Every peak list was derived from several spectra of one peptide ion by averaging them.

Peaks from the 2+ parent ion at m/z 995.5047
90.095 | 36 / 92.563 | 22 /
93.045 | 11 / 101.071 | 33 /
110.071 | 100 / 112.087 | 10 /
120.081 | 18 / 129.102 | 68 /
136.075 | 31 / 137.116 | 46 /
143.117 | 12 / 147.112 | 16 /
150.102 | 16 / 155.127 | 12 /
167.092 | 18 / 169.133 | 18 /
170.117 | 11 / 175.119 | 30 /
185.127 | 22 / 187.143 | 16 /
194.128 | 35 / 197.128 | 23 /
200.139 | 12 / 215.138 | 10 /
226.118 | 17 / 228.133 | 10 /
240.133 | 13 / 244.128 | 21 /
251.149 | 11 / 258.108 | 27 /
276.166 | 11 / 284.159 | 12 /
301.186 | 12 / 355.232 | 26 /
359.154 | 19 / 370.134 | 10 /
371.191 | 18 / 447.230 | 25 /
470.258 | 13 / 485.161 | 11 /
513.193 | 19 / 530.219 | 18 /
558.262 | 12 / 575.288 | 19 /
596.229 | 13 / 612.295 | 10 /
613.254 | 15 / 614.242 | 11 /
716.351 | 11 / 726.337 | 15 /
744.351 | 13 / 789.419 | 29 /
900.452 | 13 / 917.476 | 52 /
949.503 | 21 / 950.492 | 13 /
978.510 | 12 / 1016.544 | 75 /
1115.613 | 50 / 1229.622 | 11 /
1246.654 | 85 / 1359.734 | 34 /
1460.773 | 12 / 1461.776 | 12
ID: KDDGNTIMVVQK[hydroxyisobutyryl]QGNTR (very strong)
Share of listed intensity explained: 51%
Protein match: Outer membrane lipoprotein SlyB (slyB, P0A905)
Order taken from the database: K1-D2, G4-N5, G14-N15
Peak labels: 175.119 (y1 +R); 276.166 (y2 +T); 447.230 (y4 +GN); 575.288 (y5 +Q); 789.419 (y6 +K[hydroxyisobutyryl]); 917.476 (y7 +Q); 1016.544 (y8 +V); 1115.613 (y9 +V); 1246.654 (y10 +M); 1359.734 (y11 +I); 1460.773 (y12 +T); 244.128 (b2 +KD); 359.154 (b3 +D); 530.219 (b5 +GN); 744.351 (b7 +TI); 558.262 (y5-NH3); 900.452 (y7-NH3); 1229.622 (y10-NH3); 226.118 (b2-H2O); 513.193 (b5-NH3); 613.254 (b6-H2O); 614.242 (b6-NH3); 726.337 (b7-H2O); 716.351 (a7); 187.143 (int TI-CO); 197.128 (int TI-H2O); 200.139 (int VQ-CO); 215.138 (int TI); 228.133 (int VQ); 101.071 (immonium Q); 112.087 (immonium R-NH3); 1461.776 (y12 13C)

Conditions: Source organism: Escherichia coli. The fragments were produced by HCD.